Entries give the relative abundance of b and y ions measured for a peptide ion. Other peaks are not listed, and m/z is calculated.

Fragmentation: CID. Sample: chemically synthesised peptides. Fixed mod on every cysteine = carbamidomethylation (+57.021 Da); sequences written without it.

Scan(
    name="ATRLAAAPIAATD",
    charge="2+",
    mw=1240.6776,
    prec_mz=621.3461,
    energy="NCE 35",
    peak_list=[(235.092, 14, "y2"), (306.130, 5, "y3"), (328.198, 2, "b7^2"), (329.193, 1, "b3"), (377.167, 6, "y4"), (433.266, 2, "b9^2"), (442.277, 1, "b4"), (468.785, 19, "b10^2"), (490.251, 3, "y5"), (504.303, 38, "b11^2"), (513.314, 6, "b5"), (554.827, 100, "b12^2"), (584.352, 15, "b6"), (585.828, 4, "y12^2"), (587.304, 56, "y6"), (655.389, 64, "b7"), (658.341, 12, "y7"), (729.378, 5, "y8"), (800.415, 2, "y9"), (865.525, 24, "b9"), (936.562, 19, "b10"), (1007.600, 37, "b11")]
)

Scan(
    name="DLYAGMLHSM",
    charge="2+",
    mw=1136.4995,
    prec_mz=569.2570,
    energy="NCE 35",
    peak_list=[(229.118, 24, "b2"), (237.090, 9, "y2"), (374.149, 24, "y3"), (392.182, 54, "b3"), (455.202, 75, "y8^2"), (463.219, 42, "b4"), (487.233, 29, "y4"), (494.731, 3, "b9^2"), (511.744, 4, "y9^2"), (520.240, 13, "b5"), (618.274, 18, "y5"), (651.281, 16, "b6"), (675.295, 100, "y6"), (746.332, 97, "y7"), (764.365, 15, "b7"), (901.424, 16, "b8"), (909.396, 68, "y8"), (988.456, 4, "b9")]
)

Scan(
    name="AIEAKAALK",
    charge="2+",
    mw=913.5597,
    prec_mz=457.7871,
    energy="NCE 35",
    peak_list=[(147.113, 6, "y1"), (185.128, 27, "b2"), (260.197, 3, "y2"), (301.205, 2, "y6^2"), (314.171, 8, "b3"), (331.234, 4, "y3"), (365.727, 35, "y7^2"), (385.208, 5, "b4"), (402.271, 13, "y4"), (422.269, 23, "y8^2"), (513.303, 2, "b5"), (530.366, 13, "y5"), (584.340, 6, "b6"), (601.403, 40, "y6"), (655.377, 6, "b7"), (730.446, 100, "y7"), (768.461, 15, "b8")]
)

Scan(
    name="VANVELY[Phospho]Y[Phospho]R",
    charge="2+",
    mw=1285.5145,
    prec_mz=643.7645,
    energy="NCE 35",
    peak_list=[(285.156, 30, "b3"), (384.224, 36, "b4"), (418.149, 14, "y2"), (452.156, 3, "y5^2"), (501.690, 2, "y6^2"), (513.267, 23, "b5"), (558.712, 60, "y7^2"), (594.230, 28, "y8^2"), (626.351, 94, "b6"), (661.178, 67, "y3"), (774.262, 100, "y4"), (869.380, 5, "b7"), (903.305, 12, "y5"), (1002.373, 33, "y6"), (1112.410, 7, "b8"), (1116.416, 17, "y7"), (1187.453, 1, "y8")]
)

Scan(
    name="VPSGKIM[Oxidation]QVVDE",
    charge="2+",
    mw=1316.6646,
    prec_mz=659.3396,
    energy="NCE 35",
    peak_list=[(197.128, 1, "b2"), (263.087, 18, "y2"), (284.160, 2, "b3"), (341.182, 2, "b4"), (362.156, 9, "y3"), (429.231, 10, "b8^2"), (461.224, 5, "y4"), (469.277, 8, "b5"), (478.765, 44, "b9^2"), (489.252, 3, "y8^2"), (517.763, 2, "y9^2"), (528.299, 100, "b10^2"), (561.279, 4, "y10^2"), (582.361, 11, "b6"), (585.813, 78, "b11^2"), (589.283, 9, "y5"), (609.805, 86, "y11^2"), (729.396, 12, "b7"), (736.318, 6, "y6"), (849.402, 5, "y7"), (857.455, 18, "b8"), (956.523, 43, "b9"), (977.497, 2, "y8"), (1034.519, 5, "y9"), (1055.592, 34, "b10"), (1121.551, 13, "y10"), (1170.619, 2, "b11"), (1218.604, 2, "y11")]
)

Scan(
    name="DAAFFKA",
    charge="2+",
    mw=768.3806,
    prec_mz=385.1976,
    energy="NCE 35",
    peak_list=[(187.071, 53, "b2"), (218.150, 5, "y2"), (256.647, 3, "y4^2"), (258.108, 46, "b3"), (292.166, 6, "y5^2"), (327.684, 3, "y6^2"), (340.674, 37, "b6^2"), (365.218, 38, "y3"), (405.177, 24, "b4"), (512.287, 83, "y4"), (552.245, 10, "b5"), (583.324, 100, "y5"), (680.340, 18, "b6")]
)

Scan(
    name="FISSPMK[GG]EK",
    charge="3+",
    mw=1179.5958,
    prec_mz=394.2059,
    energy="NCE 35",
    peak_list=[(147.113, 4, "y1"), (259.650, 5, "y3^2"), (261.160, 28, "b2"), (276.155, 12, "y2"), (348.192, 3, "b3"), (373.697, 66, "y5^2"), (417.213, 17, "y6^2"), (435.224, 7, "b4"), (453.231, 6, "b7^2"), (460.729, 100, "y7^2"), (517.752, 13, "b8^2"), (518.293, 49, "y3"), (532.277, 27, "b5"), (649.334, 3, "y4"), (663.317, 2, "b6"), (746.387, 10, "y5")]
)

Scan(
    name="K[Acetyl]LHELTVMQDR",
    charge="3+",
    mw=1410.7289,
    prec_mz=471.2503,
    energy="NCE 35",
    peak_list=[(175.119, 4, "y1"), (209.606, 2, "y3^2"), (211.132, 3, "b3^2"), (275.653, 29, "b4^2"), (284.197, 1, "b2"), (290.146, 9, "y2"), (324.660, 26, "y5^2"), (332.195, 9, "b5^2"), (375.184, 10, "y6^2"), (382.719, 26, "b6^2"), (418.204, 78, "y3"), (421.256, 2, "b3"), (431.726, 1, "y7^2"), (432.253, 27, "b7^2"), (497.773, 14, "b8^2"), (549.245, 100, "y4"), (550.298, 23, "b4"), (561.802, 4, "b9^2"), (564.777, 2, "y9^2"), (619.316, 2, "b10^2"), (648.313, 21, "y5"), (663.382, 8, "b5"), (749.361, 6, "y6"), (764.430, 28, "b6"), (863.499, 21, "b7"), (994.539, 2, "b8")]
)

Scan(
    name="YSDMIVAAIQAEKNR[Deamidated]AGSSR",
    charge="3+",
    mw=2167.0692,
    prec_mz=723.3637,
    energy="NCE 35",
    peak_list=[(251.103, 7, "b2"), (349.183, 2, "y3"), (366.130, 14, "b3"), (406.204, 20, "y4"), (438.736, 3, "y8^2"), (477.242, 17, "y5"), (497.170, 9, "b4"), (503.257, 2, "y9^2"), (538.776, 5, "y10^2"), (602.805, 9, "y11^2"), (610.254, 24, "b5"), (634.327, 3, "y6"), (659.347, 11, "y12^2"), (694.866, 31, "y13^2"), (709.323, 79, "b6"), (710.861, 6, "b13^2"), (730.384, 5, "y14^2"), (748.370, 5, "y7"), (767.882, 2, "b14^2"), (780.360, 85, "b7"), (836.460, 66, "y16^2"), (846.425, 7, "b15^2"), (851.397, 6, "b8"), (876.465, 2, "y8"), (881.943, 18, "b16^2"), (901.981, 27, "y17^2"), (910.454, 2, "b17^2"), (959.494, 100, "y18^2"), (964.481, 5, "b9"), (997.486, 1, "b19^2"), (1003.010, 11, "y19^2"), (1092.539, 2, "b10"), (1292.619, 2, "b12")]
)

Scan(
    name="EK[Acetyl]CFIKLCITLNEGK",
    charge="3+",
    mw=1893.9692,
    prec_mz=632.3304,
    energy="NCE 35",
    peak_list=[(204.134, 1, "y2"), (300.155, 3, "b2"), (331.179, 3, "y6^2"), (333.177, 2, "y3"), (387.721, 5, "y7^2"), (447.220, 12, "y4"), (460.186, 2, "b3"), (467.737, 8, "y8^2"), (481.262, 7, "b7^2"), (524.279, 7, "y9^2"), (560.304, 15, "y5"), (561.278, 9, "b8^2"), (588.326, 100, "y10^2"), (607.254, 1, "b4"), (617.820, 4, "b9^2"), (644.868, 28, "y11^2"), (661.352, 42, "y6"), (668.344, 2, "b10^2"), (718.403, 44, "y12^2"), (720.339, 4, "b5"), (774.436, 29, "y7"), (798.418, 65, "y13^2"), (846.428, 4, "b13^2"), (848.433, 1, "b6"), (874.939, 1, "b14^2"), (934.466, 15, "y8"), (961.518, 1, "b7"), (1047.550, 4, "y9")]
)